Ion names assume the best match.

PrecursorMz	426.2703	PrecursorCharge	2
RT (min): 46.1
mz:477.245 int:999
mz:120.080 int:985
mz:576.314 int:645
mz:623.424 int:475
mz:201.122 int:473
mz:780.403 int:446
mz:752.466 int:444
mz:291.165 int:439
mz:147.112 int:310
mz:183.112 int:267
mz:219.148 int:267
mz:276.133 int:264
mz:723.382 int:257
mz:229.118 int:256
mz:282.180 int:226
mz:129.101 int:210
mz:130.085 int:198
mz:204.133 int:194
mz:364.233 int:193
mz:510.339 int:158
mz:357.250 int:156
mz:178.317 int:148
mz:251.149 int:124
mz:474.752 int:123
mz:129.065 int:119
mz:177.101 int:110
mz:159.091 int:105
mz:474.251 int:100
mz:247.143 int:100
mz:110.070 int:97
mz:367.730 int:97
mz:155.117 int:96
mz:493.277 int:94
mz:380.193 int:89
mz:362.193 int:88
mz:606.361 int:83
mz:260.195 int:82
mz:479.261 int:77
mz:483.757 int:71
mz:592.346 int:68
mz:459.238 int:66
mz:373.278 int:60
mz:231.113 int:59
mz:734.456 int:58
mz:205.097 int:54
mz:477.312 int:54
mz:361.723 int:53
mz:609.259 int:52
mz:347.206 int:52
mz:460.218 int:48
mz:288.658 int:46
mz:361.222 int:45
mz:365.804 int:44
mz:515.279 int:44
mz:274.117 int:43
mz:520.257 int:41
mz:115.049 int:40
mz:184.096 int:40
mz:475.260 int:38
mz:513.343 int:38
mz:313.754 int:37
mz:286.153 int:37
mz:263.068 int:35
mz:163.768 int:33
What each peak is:
- 147.112: y1 +K
- 260.195: y2 +L
- 373.278: y3 +L
- 510.339: y4 +H
- 623.424: y5 +L
- 752.466: y6 +E
- 229.118: b2 +VE
- 479.261: b4 +LH
- 592.346: b5 +L
- 129.101: y1-H2O
- 130.085: y1-NH3
- 734.456: y6-H2O
- 367.730: y6-H2O^2
- 201.122: a2
- 364.233: int. LHL
- 380.193: int. ELH
- 493.277: int. ELHL
- 110.070: imm(H)
Peptide call: VELHLLK (confidence 99%)
Modified residues: none
Molecular formula: C40H70N10O10
Calculated mass: 850.5276 Da
Error: -1.9 ppm
Backbone bonds with an ion: 6 of 6
Measured neutral mass: 850.526 Da
Order not shown by the fragments: none
Probable second peptide in the scan: AGFVWSGK (2+, m/z 426.22): b2 129.065, y2 204.133, b3 276.133, y3 291.165, y4 477.245, y5 576.314, y6 723.382, y7 780.403

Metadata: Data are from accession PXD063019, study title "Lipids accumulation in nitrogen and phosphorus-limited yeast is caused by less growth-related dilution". Species in the dataset: Yarrowia lipolytica and Rhodotorula toruloides. Sample conditions: strain: IFO0880; material: cells; method: label-free data-dependent acquisition, Orbitrap Fusion Lumos. Protein cleavage by trypsin. Fragmentation was done with HCD.